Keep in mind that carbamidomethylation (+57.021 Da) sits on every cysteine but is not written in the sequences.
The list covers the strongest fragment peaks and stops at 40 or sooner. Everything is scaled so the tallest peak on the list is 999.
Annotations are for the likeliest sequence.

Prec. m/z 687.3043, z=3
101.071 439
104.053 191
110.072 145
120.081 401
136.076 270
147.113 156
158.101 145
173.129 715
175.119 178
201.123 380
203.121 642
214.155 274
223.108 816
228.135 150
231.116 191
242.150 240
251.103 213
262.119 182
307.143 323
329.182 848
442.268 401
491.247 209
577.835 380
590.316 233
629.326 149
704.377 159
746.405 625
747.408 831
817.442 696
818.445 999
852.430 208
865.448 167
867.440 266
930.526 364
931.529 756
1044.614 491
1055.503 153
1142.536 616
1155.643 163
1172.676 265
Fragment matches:
147.113	y1
307.143	y2
251.103	b2
223.108	a2
101.071	imm. Q
104.053	imm. M
110.072	imm. H
120.081	imm. F
136.076	imm. Y
Peptide call: SYFNMIEGQGHGAVFDCK
Reliability: possible
Observed mass: 2058.891 Da
Probable second peptide in the scan: MVSGMYMGELVR (2+, m/z 686.83): y1 175.119, b2 231.116, y6 704.377, y7 867.440, y9 1055.503, y10 1142.536

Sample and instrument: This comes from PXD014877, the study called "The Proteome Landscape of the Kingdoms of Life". Sample details: organism: Gallus gallus; fraction: high-pH fraction 7. The peptides result from digestion with trypsin. Acquisition: HCD on Q Exactive.